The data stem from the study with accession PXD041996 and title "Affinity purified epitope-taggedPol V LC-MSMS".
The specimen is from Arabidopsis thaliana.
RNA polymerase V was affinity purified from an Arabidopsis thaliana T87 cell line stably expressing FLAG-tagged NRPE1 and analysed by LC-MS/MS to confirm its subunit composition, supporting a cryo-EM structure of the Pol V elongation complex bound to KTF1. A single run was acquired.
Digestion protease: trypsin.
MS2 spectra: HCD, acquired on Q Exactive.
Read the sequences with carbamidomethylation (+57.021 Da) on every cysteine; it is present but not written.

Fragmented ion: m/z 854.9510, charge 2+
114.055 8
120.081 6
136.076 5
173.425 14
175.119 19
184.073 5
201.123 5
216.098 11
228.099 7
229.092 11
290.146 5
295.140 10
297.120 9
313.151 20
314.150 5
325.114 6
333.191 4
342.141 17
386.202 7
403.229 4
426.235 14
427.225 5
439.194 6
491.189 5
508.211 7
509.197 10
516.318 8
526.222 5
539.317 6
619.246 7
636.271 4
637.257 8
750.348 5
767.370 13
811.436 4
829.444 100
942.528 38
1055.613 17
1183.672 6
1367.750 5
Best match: [Acetyl]-ANNPSQLLPSELIDR (confidence 0.99)
Modified residues: acetylation on the N-terminus
Molecular formula: C73H121N21O26
Explained intensity: 86%
Organism: Arabidopsis thaliana
Fragment ions: 114.055 is b1 | 175.119 is y1 | 216.098 is int. SQ | 228.099 is b2 | 229.092 is int. NN | 290.146 is y2 | 295.140 is int. PSQ-H2O | 313.151 is int. PSQ | 314.150 is a3 | 325.114 is b3-NH3 | 342.141 is b3 | 386.202 is y3-NH3 | 403.229 is y3 | 426.235 is int. PSQL | 439.194 is b4 | 508.211 is b5-H2O | 509.197 is b5-NH3 | 516.318 is y4 | 526.222 is b5 | 539.317 is int. PSQLL | 636.271 is b6-H2O | 637.257 is b6-NH3 | 750.348 is b7-NH3 | 767.370 is b7 | 811.436 is y7-H2O | 829.444 is y7 | 942.528 is y8 | 1055.613 is y9 | 1183.672 is y10 | 1367.750 is y12